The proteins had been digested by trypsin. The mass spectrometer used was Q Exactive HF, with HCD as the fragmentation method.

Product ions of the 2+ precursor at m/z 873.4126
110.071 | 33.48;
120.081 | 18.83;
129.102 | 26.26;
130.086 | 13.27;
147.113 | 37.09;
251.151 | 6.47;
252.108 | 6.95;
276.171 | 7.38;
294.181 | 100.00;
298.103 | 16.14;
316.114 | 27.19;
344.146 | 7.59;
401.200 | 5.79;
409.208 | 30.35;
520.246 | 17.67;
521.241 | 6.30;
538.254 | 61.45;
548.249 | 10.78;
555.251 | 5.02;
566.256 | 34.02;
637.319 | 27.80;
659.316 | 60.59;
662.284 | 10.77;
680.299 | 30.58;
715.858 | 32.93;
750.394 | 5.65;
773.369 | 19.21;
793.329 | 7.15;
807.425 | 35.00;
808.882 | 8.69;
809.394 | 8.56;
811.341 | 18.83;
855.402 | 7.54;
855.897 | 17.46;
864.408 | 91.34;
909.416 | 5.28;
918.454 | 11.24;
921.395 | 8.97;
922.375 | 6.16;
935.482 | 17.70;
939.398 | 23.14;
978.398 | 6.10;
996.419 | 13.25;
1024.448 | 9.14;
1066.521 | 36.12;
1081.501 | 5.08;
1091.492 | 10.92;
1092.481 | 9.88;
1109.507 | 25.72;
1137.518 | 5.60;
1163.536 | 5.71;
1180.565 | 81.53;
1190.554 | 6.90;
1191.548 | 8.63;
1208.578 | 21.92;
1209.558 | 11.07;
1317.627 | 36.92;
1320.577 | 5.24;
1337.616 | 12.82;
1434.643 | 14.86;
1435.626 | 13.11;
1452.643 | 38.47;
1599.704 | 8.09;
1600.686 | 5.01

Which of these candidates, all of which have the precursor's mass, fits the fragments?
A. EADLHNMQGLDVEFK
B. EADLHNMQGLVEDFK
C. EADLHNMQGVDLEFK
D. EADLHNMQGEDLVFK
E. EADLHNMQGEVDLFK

Candidate B, EADLHNMQGLVEDFK. Matches among the b and y ions: 23 for A, 26 for B, 21 for C, 20 for D and 20 for E.

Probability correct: 0.99
Fragment assignments: y1 at 147.113 | y2 at 294.181 | y3 at 409.208 | y4 at 538.254 | y5 at 637.319 | y7 at 807.425 | y8 at 935.482 | y9 at 1066.521 | y10 at 1180.565 | y11 at 1317.627 | y11++ at 659.316 | y12++ at 715.858 | y13++ at 773.369 | y14++ at 808.882 | b3 at 316.114 | b5 at 566.256 | b6 at 680.299 | b7 at 811.341 | b8 at 939.398 | b9 at 996.419 | b10 at 1109.507 | b10++ at 555.251 | b11 at 1208.578 | b12 at 1337.616 | b13 at 1452.643 | b14 at 1599.704 | y1-H2O at 129.102 | y1-NH3 at 130.086 | y2-H2O at 276.171 | y8-NH3 at 918.454 | y10-NH3 at 1163.536 | b3-H2O at 298.103 | b5-H2O at 548.249 | b6-H2O at 662.284 | b7-H2O at 793.329 | b8-H2O at 921.395 | b8-NH3 at 922.375 | b10-H2O at 1091.492 | b10-NH3 at 1092.481 | b11-H2O at 1190.554 | b11-NH3 at 1191.548 | b12-NH3 at 1320.577 | b13-H2O at 1434.643 | b13-NH3 at 1435.626 | precursor-H2O++ at 864.408 | internal LH at 251.151 | internal HN at 252.108 | internal VED at 344.146 | immonium H at 110.071 | immonium F at 120.081